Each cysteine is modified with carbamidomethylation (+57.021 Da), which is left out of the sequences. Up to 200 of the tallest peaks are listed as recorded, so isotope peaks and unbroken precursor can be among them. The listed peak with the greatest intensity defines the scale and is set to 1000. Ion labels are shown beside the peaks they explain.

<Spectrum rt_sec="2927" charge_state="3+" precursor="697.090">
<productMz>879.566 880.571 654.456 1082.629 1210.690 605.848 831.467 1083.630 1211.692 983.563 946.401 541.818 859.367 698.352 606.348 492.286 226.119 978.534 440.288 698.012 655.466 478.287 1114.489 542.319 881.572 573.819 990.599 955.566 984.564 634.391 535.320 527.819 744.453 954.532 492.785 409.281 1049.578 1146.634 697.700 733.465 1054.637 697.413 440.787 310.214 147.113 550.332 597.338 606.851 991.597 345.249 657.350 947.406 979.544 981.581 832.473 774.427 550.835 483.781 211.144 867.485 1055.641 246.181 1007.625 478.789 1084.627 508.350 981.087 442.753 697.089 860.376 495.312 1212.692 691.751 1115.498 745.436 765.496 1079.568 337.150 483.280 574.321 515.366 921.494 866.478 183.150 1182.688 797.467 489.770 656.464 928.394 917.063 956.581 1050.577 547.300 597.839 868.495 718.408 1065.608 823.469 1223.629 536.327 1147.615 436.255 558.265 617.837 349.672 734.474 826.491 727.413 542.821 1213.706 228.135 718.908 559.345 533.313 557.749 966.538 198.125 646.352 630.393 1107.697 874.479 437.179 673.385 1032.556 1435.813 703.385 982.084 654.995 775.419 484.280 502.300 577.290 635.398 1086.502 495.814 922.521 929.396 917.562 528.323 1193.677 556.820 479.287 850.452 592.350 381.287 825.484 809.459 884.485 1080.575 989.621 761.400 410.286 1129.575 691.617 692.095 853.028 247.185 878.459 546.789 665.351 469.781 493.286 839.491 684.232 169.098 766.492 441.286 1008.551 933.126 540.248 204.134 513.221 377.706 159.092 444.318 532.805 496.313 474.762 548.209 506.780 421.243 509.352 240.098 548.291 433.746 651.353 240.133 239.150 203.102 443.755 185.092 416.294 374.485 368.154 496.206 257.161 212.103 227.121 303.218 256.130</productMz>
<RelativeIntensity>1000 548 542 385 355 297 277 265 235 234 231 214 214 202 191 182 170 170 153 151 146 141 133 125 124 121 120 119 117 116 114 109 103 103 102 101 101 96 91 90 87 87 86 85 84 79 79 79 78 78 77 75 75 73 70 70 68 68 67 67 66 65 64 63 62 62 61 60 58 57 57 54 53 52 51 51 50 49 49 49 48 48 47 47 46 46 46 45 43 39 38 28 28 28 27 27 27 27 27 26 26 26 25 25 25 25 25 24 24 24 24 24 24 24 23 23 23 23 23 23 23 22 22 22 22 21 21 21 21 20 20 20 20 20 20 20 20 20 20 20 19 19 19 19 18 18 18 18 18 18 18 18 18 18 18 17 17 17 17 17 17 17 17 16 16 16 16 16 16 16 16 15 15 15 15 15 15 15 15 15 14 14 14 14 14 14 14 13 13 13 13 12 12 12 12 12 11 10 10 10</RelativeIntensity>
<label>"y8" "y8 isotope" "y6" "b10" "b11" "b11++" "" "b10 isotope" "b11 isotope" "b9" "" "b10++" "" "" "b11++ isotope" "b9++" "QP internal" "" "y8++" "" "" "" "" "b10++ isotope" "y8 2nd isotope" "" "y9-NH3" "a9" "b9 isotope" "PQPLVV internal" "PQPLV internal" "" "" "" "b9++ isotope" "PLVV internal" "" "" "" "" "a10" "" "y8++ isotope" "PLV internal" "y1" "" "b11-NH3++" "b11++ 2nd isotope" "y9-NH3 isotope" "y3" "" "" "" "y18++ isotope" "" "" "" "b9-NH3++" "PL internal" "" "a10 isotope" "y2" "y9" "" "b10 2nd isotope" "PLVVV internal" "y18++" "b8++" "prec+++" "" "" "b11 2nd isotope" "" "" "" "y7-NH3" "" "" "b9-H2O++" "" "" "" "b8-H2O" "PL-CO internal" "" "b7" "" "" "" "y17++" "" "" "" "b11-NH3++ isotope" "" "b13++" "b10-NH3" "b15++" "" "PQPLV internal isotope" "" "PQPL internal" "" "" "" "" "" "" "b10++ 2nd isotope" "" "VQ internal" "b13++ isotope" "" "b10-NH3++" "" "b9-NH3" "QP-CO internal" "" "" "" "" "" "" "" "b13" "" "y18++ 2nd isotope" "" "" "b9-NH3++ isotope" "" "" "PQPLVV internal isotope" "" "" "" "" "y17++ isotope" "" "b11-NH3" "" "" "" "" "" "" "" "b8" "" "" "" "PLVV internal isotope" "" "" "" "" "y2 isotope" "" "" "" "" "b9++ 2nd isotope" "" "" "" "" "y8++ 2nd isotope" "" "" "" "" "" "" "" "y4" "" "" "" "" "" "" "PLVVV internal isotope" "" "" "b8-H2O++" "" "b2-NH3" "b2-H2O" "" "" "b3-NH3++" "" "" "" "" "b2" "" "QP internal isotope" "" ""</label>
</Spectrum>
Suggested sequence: KQELRAASVVQPQPLVVVK (near certain)
Mods: none
Molecular formula: C94H165N27O26
Calculated mass: 2088.2419 Da
Organism: Homo sapiens
Residues whose order the peaks leave open: E3-A7, P12-Q13, P14-L15
Likely interfering peptide: EARNSWDSPAFSNDVIRK (3+), giving y4 515.366, b5 558.265, y5 630.393, y7 831.467, b7 859.367, b8 946.401, y8 978.534, y9 1049.578, b10 1114.489, y10 1146.634

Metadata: Species sampled: Homo sapiens. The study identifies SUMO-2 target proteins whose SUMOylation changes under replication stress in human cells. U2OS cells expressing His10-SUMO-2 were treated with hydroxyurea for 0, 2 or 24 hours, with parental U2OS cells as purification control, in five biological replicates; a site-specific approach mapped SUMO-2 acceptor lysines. Sample conditions: strain: U2OS; treatment: untreated; time: 0 h; extract: His10-SUMO-2 conjugate purification (denaturing). The enzyme used for digestion was trypsin. Fragmented by HCD.